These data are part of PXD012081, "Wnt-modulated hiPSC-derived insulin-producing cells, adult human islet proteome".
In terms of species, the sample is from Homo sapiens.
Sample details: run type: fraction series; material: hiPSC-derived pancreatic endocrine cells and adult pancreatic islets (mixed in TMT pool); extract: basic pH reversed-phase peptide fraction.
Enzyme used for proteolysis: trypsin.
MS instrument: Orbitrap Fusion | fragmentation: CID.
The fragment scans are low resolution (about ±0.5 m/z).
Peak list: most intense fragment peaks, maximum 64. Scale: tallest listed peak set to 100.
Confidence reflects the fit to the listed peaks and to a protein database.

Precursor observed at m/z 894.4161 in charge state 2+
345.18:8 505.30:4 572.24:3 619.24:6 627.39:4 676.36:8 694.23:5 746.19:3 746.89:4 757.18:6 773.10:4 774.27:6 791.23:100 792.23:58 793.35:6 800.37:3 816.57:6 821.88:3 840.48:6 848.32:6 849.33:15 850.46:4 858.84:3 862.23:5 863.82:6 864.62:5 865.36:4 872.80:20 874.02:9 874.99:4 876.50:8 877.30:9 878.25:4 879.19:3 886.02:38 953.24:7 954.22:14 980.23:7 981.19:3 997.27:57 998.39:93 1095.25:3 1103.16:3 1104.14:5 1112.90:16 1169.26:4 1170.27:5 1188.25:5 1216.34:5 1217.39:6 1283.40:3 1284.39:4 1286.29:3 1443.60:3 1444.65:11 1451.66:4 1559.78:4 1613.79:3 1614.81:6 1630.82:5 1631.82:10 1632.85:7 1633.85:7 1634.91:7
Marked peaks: y4 = 572.24; y8 = 997.27; y12 = 1443.60; b1 +(+229.16)-D = 345.18; b2 +C(+57.02) = 505.30; b3 +N = 619.24; b4 +G = 676.36; b5 +D = 791.23; b9 = 1216.34; b12 +SFY = 1613.79; b5-NH3 = 774.27; b5+i = 792.23
Rank 1: (+229.16)-DC(+57.02)NGDTPNLSFYR - 0.99
Monoisotopic mass: 1786.8147 Da
Precursor mass error: +1.6 ppm
Matched intensity: 38%
Cleavages seen: 7 of 12
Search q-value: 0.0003
Precursor neutral mass: 1786.818 Da